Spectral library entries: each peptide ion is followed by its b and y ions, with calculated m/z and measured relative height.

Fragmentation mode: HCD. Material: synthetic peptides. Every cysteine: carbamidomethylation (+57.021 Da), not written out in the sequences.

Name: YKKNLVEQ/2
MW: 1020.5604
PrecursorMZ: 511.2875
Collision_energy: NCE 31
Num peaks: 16
147.076 100 y1
276.119 37 y2
292.166 30 b2
373.732 8 b6(2+)
375.187 7 y3
420.261 8 b3
429.756 26 y7(2+)
438.253 24 b7(2+)
488.271 4 y4
534.303 5 b4
602.314 6 y5
647.388 20 b5
730.409 66 y6
746.456 71 b6
858.504 17 y7
875.499 68 b7

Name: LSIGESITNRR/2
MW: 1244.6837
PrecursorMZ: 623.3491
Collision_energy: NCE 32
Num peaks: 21
175.119 64 y1
201.123 52 b2
331.220 4 y2
371.229 10 b4
373.717 86 y6(2+)
438.238 4 y7(2+)
445.263 4 y3
466.749 24 y8(2+)
500.271 4 b5
523.291 60 y9(2+)
546.311 11 y4
566.807 79 y10(2+)
587.304 5 b6
746.427 15 y6
801.435 4 b8
875.469 4 y7
915.478 100 b9
932.491 30 y8
1045.575 9 y9
1071.579 20 b10
1132.607 9 y10

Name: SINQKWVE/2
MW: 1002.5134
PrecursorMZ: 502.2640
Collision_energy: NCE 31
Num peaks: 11
148.060 100 y1
201.123 54 b2
247.129 26 y2
315.166 6 b3
443.225 24 b4
561.303 36 y4
571.320 17 b5
689.362 16 y5
757.399 48 b6
803.405 46 y6
856.468 15 b7

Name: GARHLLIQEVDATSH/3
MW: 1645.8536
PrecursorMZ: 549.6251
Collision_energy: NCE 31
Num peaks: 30
129.066 2 b2
156.077 74 y1
211.617 3 b4(2+)
243.109 36 y2
268.159 32 b5(2+)
285.167 7 b3
315.148 7 y6(2+)
324.701 94 b6(2+)
344.156 22 y3
381.243 37 b7(2+)
415.194 26 y4
422.226 25 b4
443.699 7 y8(2+)
445.272 53 b8(2+)
500.241 5 y9(2+)
509.793 49 b9(2+)
530.221 53 y5
535.310 57 b5
559.327 7 b10(2+)
616.841 9 b11(2+)
629.289 45 y6
648.394 100 b6
652.359 3 b12(2+)
758.332 47 y7
761.478 49 b7
886.390 20 y8
889.537 6 b8
999.474 8 y9
1018.579 7 b9
1112.558 1 y10

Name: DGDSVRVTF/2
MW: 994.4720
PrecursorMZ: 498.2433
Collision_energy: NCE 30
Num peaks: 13
166.086 100 y1
173.056 33 b2
267.134 20 y2
288.083 22 b3
375.115 4 b4
415.704 7 b8(2+)
522.303 34 y4
621.372 32 y5
630.284 15 b6
708.404 57 y6
729.353 12 b7
823.431 32 y7
830.400 22 b8

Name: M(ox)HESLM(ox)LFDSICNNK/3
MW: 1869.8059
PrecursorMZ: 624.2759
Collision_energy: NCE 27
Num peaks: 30
147.113 3 y1
261.156 10 y2
285.102 6 b2
307.634 3 b5(2+)
324.660 3 y5(2+)
368.176 2 y6(2+)
375.199 15 y3
381.151 69 b6(2+)
414.144 6 b3
425.690 2 y7(2+)
437.694 25 b7(2+)
499.224 7 y8(2+)
501.176 10 b4
511.228 7 b8(2+)
535.229 58 y4
555.766 2 y9(2+)
568.741 5 b9(2+)
612.257 6 b10(2+)
614.260 41 b5
629.284 1 y10(2+)
648.313 20 y5
735.345 47 y6
761.296 83 b6
850.372 100 y7
874.380 62 b7
997.441 28 y8
1021.448 4 b8
1110.525 11 y9
1136.475 2 b9
1223.507 2 b10